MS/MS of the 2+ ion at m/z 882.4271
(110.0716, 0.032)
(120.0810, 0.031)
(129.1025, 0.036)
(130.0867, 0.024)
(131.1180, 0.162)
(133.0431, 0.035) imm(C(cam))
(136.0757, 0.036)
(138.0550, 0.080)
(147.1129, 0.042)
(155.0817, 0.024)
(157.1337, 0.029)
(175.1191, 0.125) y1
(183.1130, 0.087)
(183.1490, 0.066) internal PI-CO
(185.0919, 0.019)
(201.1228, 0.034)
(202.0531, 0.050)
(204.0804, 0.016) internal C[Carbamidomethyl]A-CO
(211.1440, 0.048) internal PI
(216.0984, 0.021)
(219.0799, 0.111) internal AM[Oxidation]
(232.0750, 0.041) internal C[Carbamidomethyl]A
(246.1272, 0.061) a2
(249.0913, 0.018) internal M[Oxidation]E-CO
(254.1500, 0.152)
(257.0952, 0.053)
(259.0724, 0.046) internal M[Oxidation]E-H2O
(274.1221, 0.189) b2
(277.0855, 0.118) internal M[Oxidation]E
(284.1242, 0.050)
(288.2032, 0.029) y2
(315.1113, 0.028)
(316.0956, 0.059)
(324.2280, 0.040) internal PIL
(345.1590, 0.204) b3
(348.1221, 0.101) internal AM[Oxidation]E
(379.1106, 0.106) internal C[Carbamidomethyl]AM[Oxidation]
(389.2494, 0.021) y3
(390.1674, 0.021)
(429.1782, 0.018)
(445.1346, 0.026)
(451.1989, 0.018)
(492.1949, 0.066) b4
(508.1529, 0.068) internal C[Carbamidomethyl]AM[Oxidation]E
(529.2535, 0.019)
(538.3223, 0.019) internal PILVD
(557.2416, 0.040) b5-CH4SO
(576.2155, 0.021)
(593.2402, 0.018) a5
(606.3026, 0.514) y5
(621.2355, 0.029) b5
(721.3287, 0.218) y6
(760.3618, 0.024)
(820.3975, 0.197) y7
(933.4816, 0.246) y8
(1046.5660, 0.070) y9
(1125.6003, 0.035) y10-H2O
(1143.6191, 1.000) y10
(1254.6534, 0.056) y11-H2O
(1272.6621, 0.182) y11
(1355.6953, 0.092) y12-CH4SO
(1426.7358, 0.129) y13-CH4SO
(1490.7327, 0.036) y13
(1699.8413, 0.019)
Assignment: LC[Carbamidomethyl]AM[Oxidation]EPILVDGC[Carbamidomethyl]TIR
Confidence in the match: 99%
Modified residues: carbamidomethylation on C2, oxidation on M4 and carbamidomethylation on C12; Formula: C73H126N20O24S3; Monoisotopic mass: 1762.8416 Da; Share of listed intensity explained: 78%; Cleavages seen: 12 of 14

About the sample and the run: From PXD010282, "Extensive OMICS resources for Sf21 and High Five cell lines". The study's record names Spodoptera frugiperda and Trichoplusia ni. Recorded for this sample: strain: Sf21; material: cells; extract: tryptic peptides, high pH reversed-phase prefractionated; method: MaxQuant Andromeda peak list, HCD FTMS. The protease used was trypsin. The peak lists were processed by MaxQuant, which moves fragments of known charge to their 1+ m/z.